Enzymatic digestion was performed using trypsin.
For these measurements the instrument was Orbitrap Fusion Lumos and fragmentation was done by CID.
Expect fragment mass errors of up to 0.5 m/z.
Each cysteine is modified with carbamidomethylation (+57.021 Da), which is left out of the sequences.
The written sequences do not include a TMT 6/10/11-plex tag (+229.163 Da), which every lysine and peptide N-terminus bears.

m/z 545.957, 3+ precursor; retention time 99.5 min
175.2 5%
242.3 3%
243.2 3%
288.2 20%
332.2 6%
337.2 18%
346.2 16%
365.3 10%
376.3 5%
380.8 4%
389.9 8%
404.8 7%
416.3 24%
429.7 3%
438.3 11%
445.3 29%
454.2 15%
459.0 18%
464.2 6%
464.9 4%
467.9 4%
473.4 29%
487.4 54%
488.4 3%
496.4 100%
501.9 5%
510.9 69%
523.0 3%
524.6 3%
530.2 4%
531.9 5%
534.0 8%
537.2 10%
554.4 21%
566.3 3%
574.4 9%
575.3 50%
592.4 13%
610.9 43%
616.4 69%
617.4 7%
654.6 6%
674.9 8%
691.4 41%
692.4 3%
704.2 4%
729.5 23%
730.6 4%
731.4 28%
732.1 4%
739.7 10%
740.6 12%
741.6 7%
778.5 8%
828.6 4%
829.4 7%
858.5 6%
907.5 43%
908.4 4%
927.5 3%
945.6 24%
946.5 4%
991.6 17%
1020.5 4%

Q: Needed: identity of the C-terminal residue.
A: R = arginine.

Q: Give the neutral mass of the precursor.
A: With 1.00728 as the proton mass, (m/z − 1.00728) × 3 = 1634.849 Da.

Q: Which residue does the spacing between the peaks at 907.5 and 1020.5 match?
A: The interval measures 113.0 and matches leucine or isoleucine (L/I), residue mass 113.1.

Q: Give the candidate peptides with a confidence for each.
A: TCTVSELEAQLR (very strong, 99%)

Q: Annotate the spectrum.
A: 175.2 = y1; 288.2 = y2; 346.2 = b4++; 365.3 = y6++; 389.9 = b5++; 416.3 = y3; 429.7 = y7++; 445.3 = b6-H2O++; 454.2 = b6++; 473.4 = y8++ or b2-H2O; 487.4 = y4; 488.4 = y4 M+1; 501.9 = b7-H2O++; 510.9 = b7++; 523.0 = y9++; 566.3 = b8-H2O++; 574.4 = b3-H2O; 575.3 = b8++; 592.4 = b3; 610.9 = b9++; 616.4 = y5; 617.4 = y5 M+1; 674.9 = b10++; 691.4 = b4; 692.4 = b4 M+1; 729.5 = y6; 730.6 = y6 M+1; 731.4 = b11++; 778.5 = b5; 858.5 = y7; 907.5 = b6; 908.4 = b6 M+1; 927.5 = y8-H2O; 945.6 = y8; 946.5 = y8 M+1; 1020.5 = b7